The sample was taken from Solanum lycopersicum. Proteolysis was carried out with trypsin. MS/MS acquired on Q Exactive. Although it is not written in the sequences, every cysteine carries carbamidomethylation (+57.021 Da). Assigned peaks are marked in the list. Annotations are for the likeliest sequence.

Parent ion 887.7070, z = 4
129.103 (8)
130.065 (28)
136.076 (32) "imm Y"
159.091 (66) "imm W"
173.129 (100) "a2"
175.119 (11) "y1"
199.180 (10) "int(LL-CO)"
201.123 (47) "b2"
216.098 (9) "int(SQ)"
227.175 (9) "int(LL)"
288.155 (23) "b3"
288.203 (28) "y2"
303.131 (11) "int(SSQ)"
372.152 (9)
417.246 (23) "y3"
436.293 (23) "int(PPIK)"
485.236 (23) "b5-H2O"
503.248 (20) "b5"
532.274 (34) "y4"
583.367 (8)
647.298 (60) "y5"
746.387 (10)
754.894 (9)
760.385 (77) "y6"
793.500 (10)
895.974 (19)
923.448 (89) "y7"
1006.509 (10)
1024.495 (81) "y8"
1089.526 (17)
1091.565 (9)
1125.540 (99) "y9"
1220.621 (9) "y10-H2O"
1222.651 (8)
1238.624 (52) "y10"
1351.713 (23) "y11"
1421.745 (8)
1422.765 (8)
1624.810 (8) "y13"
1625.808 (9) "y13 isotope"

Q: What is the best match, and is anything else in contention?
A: SISSQPPIKFPISNNNAQSWLLTTYLDDELR (firm)

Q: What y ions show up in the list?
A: y1, y2, y3, y4, y5, y6, y7, y8, y9, y10, y11 and y13.

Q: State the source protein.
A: Plastid lipid associated protein CHRC (ChrC, Q0ZPA3), residues 274 to 304.

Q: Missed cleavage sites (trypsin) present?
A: Yes, 1: after K9.

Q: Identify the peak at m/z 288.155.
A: Identity of m/z 288.155: b3 - the first 3 residues (SIS), charge 1+.